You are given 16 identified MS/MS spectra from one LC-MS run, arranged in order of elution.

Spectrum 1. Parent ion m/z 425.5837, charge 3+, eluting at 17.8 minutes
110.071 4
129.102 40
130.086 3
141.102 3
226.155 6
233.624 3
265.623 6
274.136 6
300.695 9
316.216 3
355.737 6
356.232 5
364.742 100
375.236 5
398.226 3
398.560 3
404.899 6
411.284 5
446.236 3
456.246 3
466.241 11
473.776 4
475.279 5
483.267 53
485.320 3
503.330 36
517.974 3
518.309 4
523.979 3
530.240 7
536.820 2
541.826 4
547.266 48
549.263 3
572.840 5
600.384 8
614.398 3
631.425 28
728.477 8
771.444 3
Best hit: KM[Oxidation]RDPKSRLK [90%]
Mods: oxidation on M2
Monoisotopic mass: 1273.7289 Da
Backbone bonds with an ion: 3 of 9
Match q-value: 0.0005
Protein: Lysyl oxidase homolog 4 (LOXL4, Q96JB6)
Order taken from the database: K1-D4, S7-K10
Peaks accounted for: 503.330 y4+; 631.425 y5+; 316.216 y5++; 728.477 y6+; 364.742 y6++; 547.266 b4+; 274.136 b4++; 129.102 y1-H2O+; 130.086 y1-NH3+; 485.320 y4-H2O+; 614.398 y5-NH3+; 355.737 y6-H2O++; 356.232 y6-NH3++; 483.267 b4-CH4SO+; 530.240 b4-NH3+; 265.623 b4-NH3++; 226.155 PK internal

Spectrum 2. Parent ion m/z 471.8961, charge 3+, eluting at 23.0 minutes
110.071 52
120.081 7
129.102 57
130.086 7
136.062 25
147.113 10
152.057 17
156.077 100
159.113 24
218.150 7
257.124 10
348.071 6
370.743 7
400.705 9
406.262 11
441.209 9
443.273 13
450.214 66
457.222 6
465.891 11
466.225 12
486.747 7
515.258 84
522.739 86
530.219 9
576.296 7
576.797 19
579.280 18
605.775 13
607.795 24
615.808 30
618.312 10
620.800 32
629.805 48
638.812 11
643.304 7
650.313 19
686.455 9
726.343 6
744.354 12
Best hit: SVGRDEREDITH [90%]
Mods: none
Monoisotopic mass: 1412.6644 Da
Backbone bonds with an ion: 5 of 11
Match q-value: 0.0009
Protein: Protein-glutamine gamma-glutamyltransferase 2 (TGM2, P21980)
Order taken from the database: S1-D5, E6-R7, E8-D9
Peaks accounted for: 156.077 y1+; 257.124 y2+; 450.214 y7++; 515.258 b5+; 400.705 b7++; 522.739 b9++; 579.280 b10++; 629.805 b11++; 441.209 y7-H2O++; 605.775 y10-NH3++; 620.800 b11-H2O++; 159.113 a2+; 465.891 precursor-H2O+++; 466.225 precursor-NH3+++; 530.219 DERE internal; 110.071 imm. H

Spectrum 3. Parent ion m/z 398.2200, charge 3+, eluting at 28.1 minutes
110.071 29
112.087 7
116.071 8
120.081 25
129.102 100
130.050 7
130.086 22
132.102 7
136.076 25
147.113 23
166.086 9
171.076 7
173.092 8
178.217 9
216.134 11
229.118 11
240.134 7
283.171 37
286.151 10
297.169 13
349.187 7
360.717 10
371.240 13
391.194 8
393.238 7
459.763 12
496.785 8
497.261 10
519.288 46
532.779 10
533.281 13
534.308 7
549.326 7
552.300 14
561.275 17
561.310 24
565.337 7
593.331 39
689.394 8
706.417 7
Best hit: AERFGISREK [99%]
Mods: none
Monoisotopic mass: 1191.6360 Da
Backbone bonds with an ion: 6 of 9
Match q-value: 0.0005
Protein: 3-ketoacyl-CoA thiolase, peroxisomal (ACAA1, P09110)
Order taken from the database: R3-F4, S7-E9
Peaks accounted for: 147.113 y1+; 519.288 y4+; 689.394 y6+; 496.785 y8++; 561.310 y9++; 561.275 b5+; 129.102 y1-H2O+; 130.086 y1-NH3+; 552.300 y9-H2O++; 173.092 a2+; 533.281 a5+; 112.087 imm. R-NH3; 120.081 imm. F

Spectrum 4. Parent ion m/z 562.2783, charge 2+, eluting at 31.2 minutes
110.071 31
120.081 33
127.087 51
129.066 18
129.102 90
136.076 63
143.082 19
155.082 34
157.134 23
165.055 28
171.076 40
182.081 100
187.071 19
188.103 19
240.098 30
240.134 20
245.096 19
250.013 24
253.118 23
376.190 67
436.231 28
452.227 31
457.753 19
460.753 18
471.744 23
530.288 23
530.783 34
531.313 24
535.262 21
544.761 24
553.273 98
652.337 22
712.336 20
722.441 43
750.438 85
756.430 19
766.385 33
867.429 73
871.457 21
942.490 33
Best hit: QQTNSIRNY [99%]
Mods: none
Monoisotopic mass: 1122.5418 Da
Backbone bonds with an ion: 5 of 8
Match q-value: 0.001
Protein: Nibrin (NBN, O60934)
Order taken from the database: S5-I6, R7-N8
Peaks accounted for: 182.081 y1+; 452.227 y3+; 652.337 y5+; 766.385 y6+; 867.429 y7+; 942.490 b8+; 471.744 b8++; 240.098 b2-NH3+; 553.273 precursor-H2O++; 136.076 imm. Y

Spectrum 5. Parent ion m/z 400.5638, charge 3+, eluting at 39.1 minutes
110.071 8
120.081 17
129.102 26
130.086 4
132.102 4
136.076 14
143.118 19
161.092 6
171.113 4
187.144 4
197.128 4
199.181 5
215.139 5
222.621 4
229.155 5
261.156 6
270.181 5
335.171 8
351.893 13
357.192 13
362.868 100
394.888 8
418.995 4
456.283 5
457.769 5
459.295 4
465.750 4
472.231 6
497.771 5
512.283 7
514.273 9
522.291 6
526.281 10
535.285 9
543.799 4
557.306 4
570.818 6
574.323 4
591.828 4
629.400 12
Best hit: REWLRRNGL [90%]
Mods: none
Monoisotopic mass: 1198.6683 Da
Backbone bonds with an ion: 4 of 8
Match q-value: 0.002
Protein: Copper-transporting ATPase 2 (ATP7B, P35670)
Order taken from the database: L4-G8
Peaks accounted for: 132.102 y1+; 457.769 y7++; 522.291 y8++; 472.231 b3+; 171.113 y2-H2O+; 497.771 b7-NH3++; 526.281 b8-NH3++; 394.888 precursor-NH3+++

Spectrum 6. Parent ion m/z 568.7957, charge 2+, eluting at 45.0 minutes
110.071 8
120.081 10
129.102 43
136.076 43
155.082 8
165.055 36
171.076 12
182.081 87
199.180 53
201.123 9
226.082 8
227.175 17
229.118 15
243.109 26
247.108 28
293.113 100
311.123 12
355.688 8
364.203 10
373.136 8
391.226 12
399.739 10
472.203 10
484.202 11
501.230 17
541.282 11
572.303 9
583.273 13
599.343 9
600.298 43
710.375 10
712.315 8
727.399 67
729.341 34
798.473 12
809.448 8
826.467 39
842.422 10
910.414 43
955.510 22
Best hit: LIKEDQVEY [99%]
Mods: none
Monoisotopic mass: 1135.5761 Da
Backbone bonds with an ion: 5 of 8
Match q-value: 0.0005
Protein: Dedicator of cytokinesis protein 11 (DOCK11, Q5JSL3)
Order taken from the database: K3-D5
Peaks accounted for: 182.081 y1+; 311.123 y2+; 910.414 y7+; 227.175 b2+; 599.343 b5+; 727.399 b6+; 364.203 b6++; 826.467 b7+; 955.510 b8+; 293.113 y2-H2O+; 710.375 b6-NH3+; 355.688 b6-NH3++; 809.448 b7-NH3+; 199.180 a2+; 798.473 a7+; 201.123 VE-CO internal; 229.118 VE internal; 373.136 EDQ internal; 472.203 EDQV internal; 501.230 KEDQ internal; 136.076 imm. Y

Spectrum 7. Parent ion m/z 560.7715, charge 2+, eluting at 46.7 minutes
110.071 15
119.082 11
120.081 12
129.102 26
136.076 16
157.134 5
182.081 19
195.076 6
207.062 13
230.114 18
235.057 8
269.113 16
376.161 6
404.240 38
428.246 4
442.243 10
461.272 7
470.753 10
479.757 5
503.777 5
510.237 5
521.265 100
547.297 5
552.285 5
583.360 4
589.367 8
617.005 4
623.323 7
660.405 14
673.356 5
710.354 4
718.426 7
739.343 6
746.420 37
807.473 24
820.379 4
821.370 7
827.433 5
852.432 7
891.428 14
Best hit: TQAM[Oxidation]KYLSY [99%]
Mods: oxidation on M4
Monoisotopic mass: 1119.5270 Da
Backbone bonds with an ion: 5 of 8
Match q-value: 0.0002
Protein: Lipid scramblase CLPTM1L (CLPTM1L, Q96KA5)
Order taken from the database: T1-Q2, A3-M4, K5-Y6
Peaks accounted for: 182.081 y1+; 269.113 y2+; 673.356 y5+; 891.428 y7+; 230.114 b2+; 739.343 b6+; 852.432 b7+; 827.433 y7-CH4SO+; 510.237 AM[Oxidation]KY internal; 552.285 M[Oxidation]KYL internal; 136.076 imm. Y

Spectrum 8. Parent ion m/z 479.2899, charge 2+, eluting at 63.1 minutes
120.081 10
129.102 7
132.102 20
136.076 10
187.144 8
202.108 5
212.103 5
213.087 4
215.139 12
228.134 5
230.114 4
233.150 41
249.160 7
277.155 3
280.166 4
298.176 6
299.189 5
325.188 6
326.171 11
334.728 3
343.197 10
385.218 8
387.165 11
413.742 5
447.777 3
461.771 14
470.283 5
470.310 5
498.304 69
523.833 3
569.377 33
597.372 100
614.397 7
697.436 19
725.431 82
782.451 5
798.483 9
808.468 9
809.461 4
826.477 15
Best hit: RDLLVQTL [98%]
Mods: none
Monoisotopic mass: 956.5655 Da
Backbone bonds with an ion: 5 of 7
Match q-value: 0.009
Protein: Centrosomal protein 43 (CEP43, O95684)
Order taken from the database: R1-L3
Peaks accounted for: 132.102 y1+; 233.150 y2+; 385.218 b3+; 498.304 b4+; 597.372 b5+; 299.189 b5++; 725.431 b6+; 826.477 b7+; 413.742 b7++; 215.139 y2-H2O+; 343.197 y3-H2O+; 808.468 b7-H2O+; 470.310 a4+; 569.377 a5+; 697.436 a6+; 798.483 a7+; 470.283 precursor-H2O++; 212.103 QT-H2O internal; 228.134 VQ internal; 230.114 QT internal

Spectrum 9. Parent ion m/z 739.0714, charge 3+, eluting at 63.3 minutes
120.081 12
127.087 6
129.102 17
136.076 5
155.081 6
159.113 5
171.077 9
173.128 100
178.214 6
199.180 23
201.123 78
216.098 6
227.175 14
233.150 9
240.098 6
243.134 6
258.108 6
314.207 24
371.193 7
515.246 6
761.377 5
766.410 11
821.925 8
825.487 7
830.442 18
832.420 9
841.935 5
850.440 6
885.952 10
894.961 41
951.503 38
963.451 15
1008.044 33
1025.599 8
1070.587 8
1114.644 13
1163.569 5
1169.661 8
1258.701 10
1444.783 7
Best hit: TVIIEQSWGSPKVTKDGVTVA [90%]
Mods: none
Monoisotopic mass: 2214.1896 Da
Backbone bonds with an ion: 8 of 20
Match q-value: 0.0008
Protein: 60 kDa heat shock protein, mitochondrial (HSPD1, P10809)
Order taken from the database: T1-V2, G9-S10, P11-A21
Peaks accounted for: 1114.644 y11+; 1258.701 y13+; 1444.783 y14+; 766.410 y15++; 830.442 y16++; 894.961 y17++; 951.503 y18++; 1008.044 y19++; 201.123 b2+; 314.207 b3+; 821.925 y16-NH3++; 885.952 y17-H2O++; 173.128 a2+; 199.180 II-CO internal; 216.098 QS internal; 227.175 II internal; 240.098 EQ-H2O internal; 243.134 IE internal; 258.108 EQ internal; 371.193 IEQ internal
Looks chimeric with: SVESIMATEDRQL [z=2] - 761.377 y6+; 832.420 y7+; 963.451 y8+; 1163.569 y10+

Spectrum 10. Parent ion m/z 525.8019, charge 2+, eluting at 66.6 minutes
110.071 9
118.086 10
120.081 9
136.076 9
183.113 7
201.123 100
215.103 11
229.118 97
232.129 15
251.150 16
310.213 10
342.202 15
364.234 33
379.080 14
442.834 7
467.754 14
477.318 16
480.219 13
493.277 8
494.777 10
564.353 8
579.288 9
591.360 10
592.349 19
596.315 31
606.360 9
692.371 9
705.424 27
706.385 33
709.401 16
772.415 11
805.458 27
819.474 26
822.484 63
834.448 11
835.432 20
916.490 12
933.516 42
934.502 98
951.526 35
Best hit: VELLHLNNV [99%]
Mods: none
Monoisotopic mass: 1049.5869 Da
Backbone bonds with an ion: 8 of 8
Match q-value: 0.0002
Protein: Signal peptide peptidase (HM13, Q8TCT9)
Order taken from the database: none
Peaks accounted for: 118.086 y1+; 232.129 y2+; 596.315 y5+; 709.401 y6+; 822.484 y7+; 951.526 y8+; 229.118 b2+; 342.202 b3+; 592.349 b5+; 705.424 b6+; 819.474 b7+; 933.516 b8+; 215.103 y2-NH3+; 579.288 y5-NH3+; 692.371 y6-NH3+; 805.458 y7-NH3+; 934.502 y8-NH3+; 467.754 y8-NH3++; 916.490 b8-NH3+; 201.123 a2+; 564.353 a5+; 251.150 LH internal; 364.234 LLH internal; 477.318 LLHL internal; 493.277 ELLH internal; 110.071 imm. H

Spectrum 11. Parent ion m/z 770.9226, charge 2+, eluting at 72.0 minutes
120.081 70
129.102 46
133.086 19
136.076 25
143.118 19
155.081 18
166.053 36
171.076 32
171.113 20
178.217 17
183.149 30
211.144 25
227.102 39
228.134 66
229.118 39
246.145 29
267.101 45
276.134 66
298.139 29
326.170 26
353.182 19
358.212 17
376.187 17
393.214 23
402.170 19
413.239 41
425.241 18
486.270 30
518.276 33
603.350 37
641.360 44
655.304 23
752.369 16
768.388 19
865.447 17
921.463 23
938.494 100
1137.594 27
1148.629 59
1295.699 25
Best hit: VAINKDPEAPIFQV [90%]
Mods: none
Monoisotopic mass: 1539.8297 Da
Backbone bonds with an ion: 6 of 13
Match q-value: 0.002
Protein: Electron transfer flavoprotein subunit alpha, mitochondrial (ETFA, P13804)
Order taken from the database: V1-A2, I3-D6, P7-A9, Q13-V14
Peaks accounted for: 246.145 y2+; 393.214 y3+; 603.350 y5+; 171.113 b2+; 641.360 b6+; 938.494 b9+; 518.276 b10++; 1148.629 b11+; 1295.699 b12+; 228.134 y2-H2O+; 229.118 y2-NH3+; 376.187 y3-NH3+; 921.463 b9-NH3+; 143.118 a2+; 183.149 PI-CO internal; 211.144 PI internal; 227.102 PE internal; 276.134 FQ internal; 298.139 PEA internal; 358.212 PIF internal; 486.270 PIFQ internal; 120.081 imm. F

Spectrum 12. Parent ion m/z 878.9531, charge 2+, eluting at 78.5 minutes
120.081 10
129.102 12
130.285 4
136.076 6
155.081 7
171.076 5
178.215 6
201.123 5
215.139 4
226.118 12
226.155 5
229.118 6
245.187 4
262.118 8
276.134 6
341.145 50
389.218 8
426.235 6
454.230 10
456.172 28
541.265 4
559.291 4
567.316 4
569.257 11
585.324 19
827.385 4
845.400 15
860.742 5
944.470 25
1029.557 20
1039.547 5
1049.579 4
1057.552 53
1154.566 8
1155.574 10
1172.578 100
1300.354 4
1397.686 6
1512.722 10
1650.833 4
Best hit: ESIRETEVIDPQDLL [90%]
Mods: none
Monoisotopic mass: 1755.8891 Da
Backbone bonds with an ion: 6 of 14
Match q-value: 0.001
Protein: Syndecan-4 (SDC4, P31431)
Order taken from the database: E1-E7, P11-Q12
Peaks accounted for: 245.187 y2+; 585.324 y5+; 845.400 b7+; 944.470 b8+; 1057.552 b9+; 1172.578 b10+; 1397.686 b12+; 1512.722 b13+; 567.316 y5-H2O+; 827.385 b7-H2O+; 1039.547 b9-H2O+; 1154.566 b10-H2O+; 1029.557 a9+; 201.123 SI internal; 226.118 PQ internal; 229.118 EV internal; 341.145 DPQ internal; 454.230 IDPQ internal; 456.172 DPQD internal; 1155.574 b10-H2O+ isotope

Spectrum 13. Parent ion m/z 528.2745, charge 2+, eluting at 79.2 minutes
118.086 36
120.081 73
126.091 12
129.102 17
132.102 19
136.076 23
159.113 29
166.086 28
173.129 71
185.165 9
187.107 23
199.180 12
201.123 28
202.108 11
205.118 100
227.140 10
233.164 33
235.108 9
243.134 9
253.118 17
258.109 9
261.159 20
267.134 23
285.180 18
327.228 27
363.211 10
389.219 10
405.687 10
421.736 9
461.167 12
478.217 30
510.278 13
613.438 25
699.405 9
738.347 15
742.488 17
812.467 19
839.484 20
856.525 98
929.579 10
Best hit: FLQEYGLSV [99%]
Mods: none
Monoisotopic mass: 1054.5335 Da
Backbone bonds with an ion: 5 of 8
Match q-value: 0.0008
Protein: NEDD8-activating enzyme E1 regulatory subunit (NAE1, Q13564)
Order taken from the database: F1-L2, E4-G6
Peaks accounted for: 118.086 y1+; 205.118 y2+; 261.159 b2+; 389.219 b3+; 738.347 b6+; 187.107 y2-H2O+; 233.164 a2+; 120.081 imm. F; 136.076 imm. Y

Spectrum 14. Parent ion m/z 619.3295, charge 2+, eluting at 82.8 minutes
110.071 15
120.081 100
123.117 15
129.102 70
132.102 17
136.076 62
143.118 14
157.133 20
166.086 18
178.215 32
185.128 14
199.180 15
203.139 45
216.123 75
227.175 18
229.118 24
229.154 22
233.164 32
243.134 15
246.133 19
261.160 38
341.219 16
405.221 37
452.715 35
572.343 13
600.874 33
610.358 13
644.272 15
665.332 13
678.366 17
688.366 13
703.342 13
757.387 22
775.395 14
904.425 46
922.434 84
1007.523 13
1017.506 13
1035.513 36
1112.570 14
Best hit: FLLEQGSM[Oxidation]ILA [99%]
Mods: oxidation on M8
Monoisotopic mass: 1236.6424 Da
Backbone bonds with an ion: 5 of 10
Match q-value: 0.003
Protein: Mitochondrial potassium channel (CCDC51, Q96ER9)
Order taken from the database: F1-L2, L3-G6, L10-A11
Peaks accounted for: 203.139 y2+; 261.160 b2+; 688.366 b6+; 775.395 b7+; 922.434 b8+; 1035.513 b9+; 185.128 y2-H2O+; 757.387 b7-H2O+; 904.425 b8-H2O+; 1017.506 b9-H2O+; 233.164 a2+; 1007.523 a9+; 120.081 imm. F

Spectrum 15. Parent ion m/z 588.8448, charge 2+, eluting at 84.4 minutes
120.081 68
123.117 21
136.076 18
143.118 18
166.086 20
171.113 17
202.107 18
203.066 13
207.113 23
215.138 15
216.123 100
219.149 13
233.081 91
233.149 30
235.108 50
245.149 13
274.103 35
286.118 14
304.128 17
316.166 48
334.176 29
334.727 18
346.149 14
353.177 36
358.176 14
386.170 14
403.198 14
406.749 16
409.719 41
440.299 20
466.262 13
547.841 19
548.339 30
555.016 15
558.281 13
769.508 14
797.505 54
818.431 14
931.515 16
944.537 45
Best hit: GLIRFPLM[Oxidation]TI [90%]
Mods: oxidation on M8
Monoisotopic mass: 1175.6737 Da
Backbone bonds with an ion: 4 of 9
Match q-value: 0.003
Protein: BTB/POZ domain-containing protein 2 (BTBD2, Q9BX70)
Order taken from the database: G1-L2, I3-R4, F5-L7, T9-I10
Peaks accounted for: 233.149 y2+; 171.113 b2+; 440.299 b4+; 797.505 b7+; 944.537 b8+; 215.138 y2-H2O+; 143.118 a2+; 769.508 a7+; 358.176 PLM[Oxidation] internal; 120.081 imm. F

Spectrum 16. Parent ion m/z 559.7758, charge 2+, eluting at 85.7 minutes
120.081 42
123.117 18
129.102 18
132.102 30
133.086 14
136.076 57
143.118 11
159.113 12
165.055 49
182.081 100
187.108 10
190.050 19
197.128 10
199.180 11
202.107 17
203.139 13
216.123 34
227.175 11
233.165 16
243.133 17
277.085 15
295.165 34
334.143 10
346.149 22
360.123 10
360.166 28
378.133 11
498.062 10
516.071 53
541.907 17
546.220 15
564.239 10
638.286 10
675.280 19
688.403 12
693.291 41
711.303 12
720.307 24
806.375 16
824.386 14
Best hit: SVM[Oxidation]ETFLLY [99%]
Mods: oxidation on M3
Monoisotopic mass: 1117.5365 Da
Backbone bonds with an ion: 6 of 8
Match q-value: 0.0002
Protein: Mitogen-activated protein kinase kinase kinase 6 (MAP3K6, O95382)
Order taken from the database: S1-V2, E4-T5
Peaks accounted for: 182.081 y1+; 295.165 y2+; 187.108 b2+; 334.143 b3+; 564.239 b5+; 711.303 b6+; 824.386 b7+; 546.220 b5-H2O+; 693.291 b6-H2O+; 806.375 b7-H2O+; 159.113 a2+; 199.180 LL-CO internal; 227.175 LL internal; 277.085 M[Oxidation]E internal; 360.123 M[Oxidation]ET-H2O internal; 378.133 M[Oxidation]ET internal; 120.081 imm. F; 136.076 imm. Y

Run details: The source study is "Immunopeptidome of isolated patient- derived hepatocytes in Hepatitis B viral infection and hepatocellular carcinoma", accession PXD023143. Taxon: Homo sapiens. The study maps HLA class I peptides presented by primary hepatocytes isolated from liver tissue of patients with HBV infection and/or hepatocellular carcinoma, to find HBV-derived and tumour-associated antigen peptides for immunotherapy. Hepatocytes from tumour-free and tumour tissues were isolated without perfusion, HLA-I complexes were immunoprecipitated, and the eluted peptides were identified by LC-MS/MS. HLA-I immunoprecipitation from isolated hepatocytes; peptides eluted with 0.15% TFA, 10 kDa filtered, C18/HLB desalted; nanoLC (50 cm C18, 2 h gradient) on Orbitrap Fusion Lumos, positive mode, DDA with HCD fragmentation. Sample details: extract: HLA-I bound peptides (immunoprecipitation). Proteolytic digestion was not part of the sample preparation. The fragmentation method was HCD, and the measurements were made on Orbitrap Fusion Lumos.